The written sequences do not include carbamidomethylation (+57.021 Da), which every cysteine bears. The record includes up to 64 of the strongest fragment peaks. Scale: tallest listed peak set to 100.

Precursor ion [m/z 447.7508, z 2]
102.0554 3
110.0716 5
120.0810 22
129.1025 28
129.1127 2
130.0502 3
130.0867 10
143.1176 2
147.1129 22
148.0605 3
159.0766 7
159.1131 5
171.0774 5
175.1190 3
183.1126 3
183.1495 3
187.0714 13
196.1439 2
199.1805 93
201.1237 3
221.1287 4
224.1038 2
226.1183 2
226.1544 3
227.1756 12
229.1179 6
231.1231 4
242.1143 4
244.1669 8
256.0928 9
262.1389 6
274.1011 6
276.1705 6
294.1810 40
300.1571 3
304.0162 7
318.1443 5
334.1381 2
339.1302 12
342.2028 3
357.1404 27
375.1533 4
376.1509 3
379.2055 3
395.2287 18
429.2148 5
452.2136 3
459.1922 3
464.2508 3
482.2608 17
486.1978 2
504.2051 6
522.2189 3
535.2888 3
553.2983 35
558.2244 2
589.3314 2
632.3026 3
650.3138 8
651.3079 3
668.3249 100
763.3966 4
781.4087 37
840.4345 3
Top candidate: LLDASTFK
Match confidence: 99%
Modified residues: none | Chemical formula: C41H67N9O13 | Monoisotopic mass: 893.4858 Da | Matched intensity: 76% | Bonds covered: 7 of 7 | Order not fixed by the main ion series: none
Interpreted peaks: {"imm(F)": 120.0810, "y1-H2O": 129.1025, "y1-NH3": 130.0867, "y1": 147.1129, "AS internal": 159.0766, "DA internal": 187.0714, "a2": 199.1805, "LD-CO internal": 201.1237, "b2": 227.1756, "LD internal": 229.1179, "DAS-H2O internal": 256.0928, "DAS internal": 274.1011, "y2-H2O": 276.1705, "y2": 294.1810, "LDA internal": 300.1571, "b3": 342.2028, "DAST internal": 375.1533, "y3": 395.2287, "y4-H2O": 464.2508, "y4": 482.2608, "y5-H2O": 535.2888, "y5": 553.2983, "y6-H2O": 650.3138, "y6": 668.3249, "y7-H2O": 763.3966, "y7": 781.4087}

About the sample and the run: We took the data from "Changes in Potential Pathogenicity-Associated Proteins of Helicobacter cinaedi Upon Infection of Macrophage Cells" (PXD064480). The material is from Helicobacter cinaedi CCUG 18818 = ATCC BAA-847. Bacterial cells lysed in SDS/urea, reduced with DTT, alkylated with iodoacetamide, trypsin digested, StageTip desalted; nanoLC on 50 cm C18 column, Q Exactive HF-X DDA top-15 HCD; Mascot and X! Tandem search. The sample: strain: ATCC BAA-847. Digestion: trypsin.